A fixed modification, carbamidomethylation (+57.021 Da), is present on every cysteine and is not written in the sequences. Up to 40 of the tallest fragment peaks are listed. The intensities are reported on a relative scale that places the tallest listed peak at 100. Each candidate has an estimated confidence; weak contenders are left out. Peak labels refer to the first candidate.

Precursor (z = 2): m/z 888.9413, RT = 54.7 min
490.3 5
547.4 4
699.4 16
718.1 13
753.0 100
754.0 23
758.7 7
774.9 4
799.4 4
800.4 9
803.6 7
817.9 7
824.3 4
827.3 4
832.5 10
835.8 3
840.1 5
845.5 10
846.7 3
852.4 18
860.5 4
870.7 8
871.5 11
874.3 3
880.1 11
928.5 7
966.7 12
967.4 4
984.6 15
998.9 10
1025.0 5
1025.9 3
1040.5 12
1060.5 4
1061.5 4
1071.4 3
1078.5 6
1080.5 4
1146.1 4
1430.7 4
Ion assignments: y7 = 699.4; y8 +T = 800.4; y9 +A = 871.5; y10 +G = 928.5; y17²⁺ = 832.5; b11 = 1078.5; b15 = 1430.7; b11-H2O = 1060.5; b11-NH3 = 1061.5; precursor-H2O²⁺ = 880.1
First choice: LFSDGNSQGATPAAIEKA - 90%
Modified residues: none
Monoisotopic mass: 1775.8690 Da
Cleavages seen: 6 of 17
Protein match: Collagen alpha-1(VI) chain (COL6A1, P12109)
Location: 941-958
Protein's organism: Homo sapiens
Measured neutral mass: 1775.868 Da
Order not fixed by the main ion series: F2-Q8, P12-I15, E16-A18

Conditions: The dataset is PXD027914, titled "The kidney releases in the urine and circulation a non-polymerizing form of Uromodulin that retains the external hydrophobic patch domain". Sample from Homo sapiens. enzyme=chymotrypsin. The technique used to fragment the peptides was CID. Fragment m/z values are accurate only to about 0.5.